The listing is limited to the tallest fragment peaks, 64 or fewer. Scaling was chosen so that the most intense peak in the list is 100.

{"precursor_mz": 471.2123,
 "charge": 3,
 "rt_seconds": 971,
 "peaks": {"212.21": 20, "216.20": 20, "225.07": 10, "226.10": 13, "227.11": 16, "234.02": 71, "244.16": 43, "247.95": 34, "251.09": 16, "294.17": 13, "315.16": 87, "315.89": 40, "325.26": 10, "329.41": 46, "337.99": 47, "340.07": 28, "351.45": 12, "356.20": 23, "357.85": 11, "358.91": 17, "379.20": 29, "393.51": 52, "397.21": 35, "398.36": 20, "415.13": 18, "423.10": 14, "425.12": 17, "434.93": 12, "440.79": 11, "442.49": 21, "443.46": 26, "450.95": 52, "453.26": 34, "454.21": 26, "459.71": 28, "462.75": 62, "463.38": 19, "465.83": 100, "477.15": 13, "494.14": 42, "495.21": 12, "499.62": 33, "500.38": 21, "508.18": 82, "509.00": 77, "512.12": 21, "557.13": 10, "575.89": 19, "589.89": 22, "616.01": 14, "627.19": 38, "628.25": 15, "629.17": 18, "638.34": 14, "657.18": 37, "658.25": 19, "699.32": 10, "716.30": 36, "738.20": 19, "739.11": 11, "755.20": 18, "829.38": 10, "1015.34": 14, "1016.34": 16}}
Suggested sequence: HREAYQDDYSK
Certainty: 99%
Chemical formula: C60H86N18O22
Calculated monoisotopic mass: 1410.6164 Da
Precursor error: -0.9 ppm
Share of listed intensity explained: 38%
From protein: Glutamate synthase [NADPH] large chain (gltA, P39812)
Species: Bacillus subtilis
Measured neutral mass: 1410.615 Da
Order not shown by the fragments: H1-R2, S10-K11
Peak labels: 212.21 is b3(2+), 234.02 is y2, 294.17 is b2, 329.41 is b5(2+), 393.51 is b6(2+) or b9(3+), 397.21 is y3, 423.10 is b3, 450.95 is b7(2+), 459.71 is y7(2+), 477.15 is b4-17, 494.14 is b4, 508.18 is b8(2+), 512.12 is y4, 589.89 is b9(2+), 627.19 is y5, 628.25 is y5 13C, 657.18 is b5, 658.25 is b5 13C, 738.20 is y6-17, 739.11 is y6-17 13C, 755.20 is y6, 1015.34 is b8

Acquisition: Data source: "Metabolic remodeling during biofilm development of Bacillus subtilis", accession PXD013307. The origin of the sample is Bacillus subtilis subsp. subtilis NCIB 3610 = ATCC 6051 = DSM 10. Recorded for this sample: strain: NCIB 3610; material: pellicle biofilm cells; time: 28 h. Protease: trypsin. Frag. method: HCD. MS2 resolution: low (0.5 m/z tolerance).